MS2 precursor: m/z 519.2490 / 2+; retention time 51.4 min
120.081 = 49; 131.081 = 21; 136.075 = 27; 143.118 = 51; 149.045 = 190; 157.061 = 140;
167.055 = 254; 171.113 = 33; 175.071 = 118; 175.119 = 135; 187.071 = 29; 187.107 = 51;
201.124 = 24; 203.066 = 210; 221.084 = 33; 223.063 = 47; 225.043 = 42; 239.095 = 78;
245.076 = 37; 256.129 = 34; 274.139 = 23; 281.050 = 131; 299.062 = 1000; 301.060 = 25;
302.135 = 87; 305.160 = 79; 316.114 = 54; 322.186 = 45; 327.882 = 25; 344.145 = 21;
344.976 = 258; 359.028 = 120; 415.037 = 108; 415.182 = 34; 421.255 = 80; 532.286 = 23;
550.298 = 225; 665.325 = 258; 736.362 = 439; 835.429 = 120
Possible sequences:
1. SDVADEVFR (99%)
Mods: none; Calculated monoisotopic mass: 1036.4825 Da; Mass error: +0.9 ppm; Bond coverage: 7 of 8; Protein: ubiquitinyl hydrolase 1 (PTSG_09392, F2UMH7); Precursor neutral mass: 1036.483 Da; Stretches of unproven order: S1-D2
Fragment matches: 175.119 is y1+, 322.186 is y2+, 421.255 is y3+, 550.298 is y4+, 665.325 is y5+, 736.362 is y6+, 835.429 is y7+, 203.066 is b2+, 302.135 is b3+, 305.160 is y2-NH3+, 532.286 is y4-H2O+, 175.071 is a2+, 274.139 is a3+, 316.114 is int ADE, 344.145 is int DEV, 415.182 is int VADE, 120.081 is imm. F

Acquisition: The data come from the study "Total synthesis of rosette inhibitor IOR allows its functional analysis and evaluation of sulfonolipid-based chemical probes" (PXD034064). The sample was digested using trypsin.